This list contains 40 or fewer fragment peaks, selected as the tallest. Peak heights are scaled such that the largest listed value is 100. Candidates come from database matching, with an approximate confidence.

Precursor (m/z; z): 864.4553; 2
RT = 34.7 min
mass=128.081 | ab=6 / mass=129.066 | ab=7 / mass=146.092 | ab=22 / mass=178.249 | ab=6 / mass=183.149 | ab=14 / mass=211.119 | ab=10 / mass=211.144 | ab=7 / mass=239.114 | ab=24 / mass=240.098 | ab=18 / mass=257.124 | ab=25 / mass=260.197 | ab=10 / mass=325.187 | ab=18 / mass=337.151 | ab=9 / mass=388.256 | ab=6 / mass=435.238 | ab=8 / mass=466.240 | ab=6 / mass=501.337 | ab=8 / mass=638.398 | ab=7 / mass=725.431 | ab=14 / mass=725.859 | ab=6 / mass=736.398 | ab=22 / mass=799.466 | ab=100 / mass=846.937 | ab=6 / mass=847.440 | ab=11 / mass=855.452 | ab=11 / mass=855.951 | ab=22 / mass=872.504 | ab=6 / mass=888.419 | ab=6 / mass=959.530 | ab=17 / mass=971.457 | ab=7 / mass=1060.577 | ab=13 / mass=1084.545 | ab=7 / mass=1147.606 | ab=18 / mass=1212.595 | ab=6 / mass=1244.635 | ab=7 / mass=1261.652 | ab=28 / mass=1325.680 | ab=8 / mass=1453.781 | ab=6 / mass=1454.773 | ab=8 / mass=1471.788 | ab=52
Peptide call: QQPLNSTSFSHLQLK, 99%
Modified residues: none
Chemical formula: C76H122N22O24
Calculated monoisotopic mass: 1726.9002 Da
Precursor error: -2.4 ppm
Cleavages seen: 11 of 14
Observed mass: 1726.896 Da
Fragment ions:
- 260.197: y2
- 388.256: y3
- 501.337: y4
- 638.398: y5
- 725.431: y6
- 872.504: y7
- 959.530: y8
- 1060.577: y9
- 1147.606: y10
- 1261.652: y11
- 1471.788: y13
- 736.398: y13^2
- 257.124: b2
- 1244.635: y11-17
- 1453.781: y13-18
- 1454.773: y13-17
- 239.114: b2-18
- 240.098: b2-17
- 337.151: b3-17
- 725.859: b13-18^2
- 855.452: p-18^2
- 855.951: p-17^2
- 183.149: int. PL-28
- 211.144: int. PL
- 325.187: int. PLN
- 466.240: int. SHLQ

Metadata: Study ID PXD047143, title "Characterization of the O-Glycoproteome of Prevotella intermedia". Derived from Prevotella intermedia ATCC 25611 = DSM 20706. Experimental condition: strain: ATCC 25611. Proteolysis was carried out with trypsin. Acquisition was done on Orbitrap Fusion Lumos.